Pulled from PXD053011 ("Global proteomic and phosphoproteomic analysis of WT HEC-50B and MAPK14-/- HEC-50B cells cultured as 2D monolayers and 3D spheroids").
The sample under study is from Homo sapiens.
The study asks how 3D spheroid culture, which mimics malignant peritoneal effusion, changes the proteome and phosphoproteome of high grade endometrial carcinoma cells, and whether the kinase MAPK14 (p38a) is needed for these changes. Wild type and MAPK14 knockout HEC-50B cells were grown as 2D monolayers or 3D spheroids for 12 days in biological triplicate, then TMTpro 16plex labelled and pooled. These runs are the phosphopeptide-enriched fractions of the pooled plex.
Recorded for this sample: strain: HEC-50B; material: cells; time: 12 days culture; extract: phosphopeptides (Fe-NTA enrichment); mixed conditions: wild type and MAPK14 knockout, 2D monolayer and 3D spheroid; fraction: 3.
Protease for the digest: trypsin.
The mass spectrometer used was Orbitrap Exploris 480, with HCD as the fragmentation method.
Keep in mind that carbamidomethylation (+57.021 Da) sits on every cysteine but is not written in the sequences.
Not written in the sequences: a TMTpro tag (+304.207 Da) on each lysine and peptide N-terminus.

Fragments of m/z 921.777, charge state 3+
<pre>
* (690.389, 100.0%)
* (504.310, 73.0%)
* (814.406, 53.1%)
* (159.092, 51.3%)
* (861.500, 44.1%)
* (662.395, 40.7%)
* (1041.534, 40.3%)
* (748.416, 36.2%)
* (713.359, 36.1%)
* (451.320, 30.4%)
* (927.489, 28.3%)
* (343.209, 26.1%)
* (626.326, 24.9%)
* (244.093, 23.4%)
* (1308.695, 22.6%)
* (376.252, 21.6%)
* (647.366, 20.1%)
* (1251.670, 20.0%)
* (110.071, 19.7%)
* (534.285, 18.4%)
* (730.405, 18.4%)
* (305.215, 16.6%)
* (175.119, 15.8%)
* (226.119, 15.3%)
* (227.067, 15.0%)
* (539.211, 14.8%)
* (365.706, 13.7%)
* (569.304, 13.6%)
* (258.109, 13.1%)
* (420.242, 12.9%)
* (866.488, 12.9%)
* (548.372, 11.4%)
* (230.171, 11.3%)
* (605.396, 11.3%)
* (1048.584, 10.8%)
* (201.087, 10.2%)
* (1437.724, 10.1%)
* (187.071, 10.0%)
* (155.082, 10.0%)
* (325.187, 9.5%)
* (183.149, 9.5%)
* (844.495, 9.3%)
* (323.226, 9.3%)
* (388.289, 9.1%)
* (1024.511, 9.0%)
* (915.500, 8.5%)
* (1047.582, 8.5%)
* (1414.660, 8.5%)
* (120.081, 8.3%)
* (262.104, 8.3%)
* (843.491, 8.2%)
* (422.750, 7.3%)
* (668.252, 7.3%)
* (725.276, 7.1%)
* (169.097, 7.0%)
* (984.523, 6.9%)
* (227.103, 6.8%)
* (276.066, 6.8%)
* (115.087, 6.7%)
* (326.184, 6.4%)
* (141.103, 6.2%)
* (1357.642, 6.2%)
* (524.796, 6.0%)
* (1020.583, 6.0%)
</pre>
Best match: AQWPQS[Phospho]EDEGPLNLTSGPEPAR
Conf.: 90%
Elemental formula: C110[13C]7H181N30[15N]2O43P; Bonds covered: 15 of 21; Organism: Homo sapiens
Ion assignments:
ion	m/z
b3	690.39
b2	504.31
y8	814.41
W immonium	159.09
a3	662.40
y10	1041.53
y7	713.36
y9	927.49
y3	343.21
y6	626.33
y13	1308.70
b1	376.25
y12	1251.67
tag ion	305.22
y1	175.12
int PQ	226.12
y5	569.30
y14	1437.72
int EG	187.07
int GP	155.08
int PLN	325.19
y10-NH3	1024.51
b5	915.50
b10-H3PO4	1414.66
int PA	169.10
b6-H3PO4	984.52
int PE	227.10
y3-NH3	326.18
int PA-CO	141.10
b9-H3PO4	1357.64